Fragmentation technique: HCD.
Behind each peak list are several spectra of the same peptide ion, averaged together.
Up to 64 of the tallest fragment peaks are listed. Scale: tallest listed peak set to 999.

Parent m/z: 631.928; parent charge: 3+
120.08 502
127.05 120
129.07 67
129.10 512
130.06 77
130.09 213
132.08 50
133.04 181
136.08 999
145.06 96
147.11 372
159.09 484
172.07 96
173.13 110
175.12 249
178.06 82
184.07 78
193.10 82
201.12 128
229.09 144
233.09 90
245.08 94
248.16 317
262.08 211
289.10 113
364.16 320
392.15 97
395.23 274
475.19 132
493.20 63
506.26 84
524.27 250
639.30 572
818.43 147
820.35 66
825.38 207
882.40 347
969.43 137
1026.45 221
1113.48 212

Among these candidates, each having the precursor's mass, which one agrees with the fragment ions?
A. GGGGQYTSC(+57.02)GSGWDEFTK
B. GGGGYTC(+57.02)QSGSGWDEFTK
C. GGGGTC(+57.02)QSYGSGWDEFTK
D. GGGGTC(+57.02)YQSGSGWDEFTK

Answer B: GGGGYTC(+57.02)QSGSGWDEFTK. Per candidate, the matched b and y ions number 11 for A, 14 for B, 11 for C and 12 for D.

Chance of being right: 0.99
Marked peaks:
immonium F	120.08
SG-H2O internal	127.05
y1-H2O	129.10
y1-NH3	130.09
immonium C(cam)	133.04
immonium Y	136.08
SG internal	145.06
y1	147.11
immonium W	159.09
b3	172.07
b4	229.09
DE internal	245.08
y2	248.16
TC(+57.02) internal	262.08
C(+57.02)Q internal	289.10
a5	364.16
b5	392.15
y3	395.23
b6-H2O	475.19
b6	493.20
y4-H2O	506.26
y4	524.27
y5	639.30
y6	825.38
y7	882.40
y8	969.43
y9	1026.45
y10	1113.48